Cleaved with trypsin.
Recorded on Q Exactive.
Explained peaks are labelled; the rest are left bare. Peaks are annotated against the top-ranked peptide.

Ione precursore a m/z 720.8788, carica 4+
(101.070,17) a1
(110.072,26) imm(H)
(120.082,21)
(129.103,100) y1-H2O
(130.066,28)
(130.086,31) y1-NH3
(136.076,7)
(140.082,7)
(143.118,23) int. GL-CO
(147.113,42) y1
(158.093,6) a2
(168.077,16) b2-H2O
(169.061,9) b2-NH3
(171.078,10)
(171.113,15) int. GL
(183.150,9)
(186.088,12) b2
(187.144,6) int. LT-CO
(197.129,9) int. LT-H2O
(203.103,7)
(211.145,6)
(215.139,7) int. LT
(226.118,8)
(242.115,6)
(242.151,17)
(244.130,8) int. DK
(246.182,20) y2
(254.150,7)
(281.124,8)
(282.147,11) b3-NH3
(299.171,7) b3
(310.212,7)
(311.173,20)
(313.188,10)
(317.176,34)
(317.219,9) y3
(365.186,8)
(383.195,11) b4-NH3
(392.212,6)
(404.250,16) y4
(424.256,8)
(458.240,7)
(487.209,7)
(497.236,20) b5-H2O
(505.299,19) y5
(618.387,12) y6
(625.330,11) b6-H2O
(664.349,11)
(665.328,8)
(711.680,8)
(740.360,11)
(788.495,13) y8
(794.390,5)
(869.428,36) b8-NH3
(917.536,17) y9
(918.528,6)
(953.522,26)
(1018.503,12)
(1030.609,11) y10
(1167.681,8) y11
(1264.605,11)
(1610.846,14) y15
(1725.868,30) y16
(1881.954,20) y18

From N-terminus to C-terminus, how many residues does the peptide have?
A total of 27 residues.

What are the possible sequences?
QGLTDKWGIGVDSNQNHLEGIITSAVK, probability 99%

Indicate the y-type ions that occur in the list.
y1, y2, y3, y4, y5, y6, y8, y9, y10, y11, y15, y16 and y18.